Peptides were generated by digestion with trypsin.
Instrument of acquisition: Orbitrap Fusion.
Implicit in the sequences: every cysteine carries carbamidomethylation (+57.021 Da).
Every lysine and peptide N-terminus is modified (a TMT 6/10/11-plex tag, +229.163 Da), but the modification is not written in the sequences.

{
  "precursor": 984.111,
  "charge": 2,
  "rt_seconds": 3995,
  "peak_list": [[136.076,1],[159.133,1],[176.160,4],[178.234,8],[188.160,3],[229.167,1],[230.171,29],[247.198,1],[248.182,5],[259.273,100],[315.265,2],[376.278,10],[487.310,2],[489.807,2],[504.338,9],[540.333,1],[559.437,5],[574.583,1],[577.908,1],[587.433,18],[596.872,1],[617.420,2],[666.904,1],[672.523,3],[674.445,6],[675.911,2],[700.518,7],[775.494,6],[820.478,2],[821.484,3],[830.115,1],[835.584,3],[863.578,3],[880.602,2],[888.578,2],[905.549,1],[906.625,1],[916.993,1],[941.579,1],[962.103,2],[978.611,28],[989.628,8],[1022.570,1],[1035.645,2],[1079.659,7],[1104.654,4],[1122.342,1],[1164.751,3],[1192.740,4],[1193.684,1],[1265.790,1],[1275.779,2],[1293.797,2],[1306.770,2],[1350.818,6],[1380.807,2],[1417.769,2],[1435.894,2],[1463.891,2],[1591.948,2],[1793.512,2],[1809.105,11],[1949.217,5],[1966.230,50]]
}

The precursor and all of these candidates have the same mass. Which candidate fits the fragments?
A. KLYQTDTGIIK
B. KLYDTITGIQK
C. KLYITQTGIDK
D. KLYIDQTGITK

Selected: B, KLYDTITGIQK.

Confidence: 0.99
Fragment ions: 376.278 (y_1); 504.338 (y_2); 617.420 (y_3); 674.445 (y_4); 775.494 (y_5); 888.578 (y_6); 989.628 (y_7); 1104.654 (y_8); 1380.807 (y_10); 587.433 (b_1); 700.518 (b_2); 863.578 (b_3); 978.611 (b_4); 1079.659 (b_5); 540.333 (b_5^2); 1192.740 (b_6); 596.872 (b_6^2); 1293.797 (b_7); 1350.818 (b_8); 675.911 (b_8^2); 1463.891 (b_9); 1591.948 (b_10); 487.310 (y_2-17); 1275.779 (b_7-18); 666.904 (b_8-18^2); 559.437 (a_1); 672.523 (a_2); 835.584 (a_3); 1164.751 (a_6); 1265.790 (a_7); 1435.894 (a_9); 136.076 (Imm-Y); 230.171 (whole tag)